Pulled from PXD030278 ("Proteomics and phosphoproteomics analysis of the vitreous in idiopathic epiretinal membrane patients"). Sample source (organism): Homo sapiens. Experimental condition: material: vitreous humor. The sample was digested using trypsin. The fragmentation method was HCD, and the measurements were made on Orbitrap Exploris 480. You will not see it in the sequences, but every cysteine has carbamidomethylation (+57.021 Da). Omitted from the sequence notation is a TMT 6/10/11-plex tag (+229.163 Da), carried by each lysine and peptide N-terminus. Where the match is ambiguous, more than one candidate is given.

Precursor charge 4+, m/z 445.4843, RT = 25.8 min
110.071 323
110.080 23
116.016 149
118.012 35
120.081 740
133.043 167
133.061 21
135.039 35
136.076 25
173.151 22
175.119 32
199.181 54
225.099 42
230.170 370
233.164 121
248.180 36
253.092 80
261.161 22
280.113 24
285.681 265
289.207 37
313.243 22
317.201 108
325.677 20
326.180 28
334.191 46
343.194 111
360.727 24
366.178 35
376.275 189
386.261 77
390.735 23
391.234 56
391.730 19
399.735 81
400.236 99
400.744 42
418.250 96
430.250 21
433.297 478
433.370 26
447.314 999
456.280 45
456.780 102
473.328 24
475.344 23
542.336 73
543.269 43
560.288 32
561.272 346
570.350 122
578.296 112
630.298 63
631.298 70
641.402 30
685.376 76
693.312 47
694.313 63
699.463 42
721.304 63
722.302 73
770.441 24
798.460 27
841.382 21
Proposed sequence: SEDCFILDHGK (99%)
Modifications: only the fixed ones
Elemental formula: C72[13C]8H125N17[15N]2O24S
Calculated mass: 1777.9075 Da
Precursor error: +0.4 ppm
Bond coverage: 9 of 10
Neutral mass: 1777.908 Da
Stretches of unproven order: E2-D3
Peak labels: 120.081 [immonium F], 433.297 [y2], 230.170 [tag ion], 561.272 [b3], 110.071 [immonium H], 285.681 [y3 2+], 376.275 [y1], 133.043 [immonium C(cam)], 570.350 [y3], 233.164 [internal FI-CO], 343.194 [y4 2+], 317.201 [b1], 418.250 [a2], 399.735 [y5 2+], 253.092 [internal DH], 685.376 [y4], 721.304 [b4], 693.312 [b10-H2O 2+], 334.191 [y4-H2O 2+], 456.280 [y6 2+], 543.269 [b3-H2O], 225.099 [internal DH-CO], 289.207 [a1], 366.178 [internal LDH], 798.460 [y5], 390.735 [y5-H2O 2+], 261.161 [internal FI]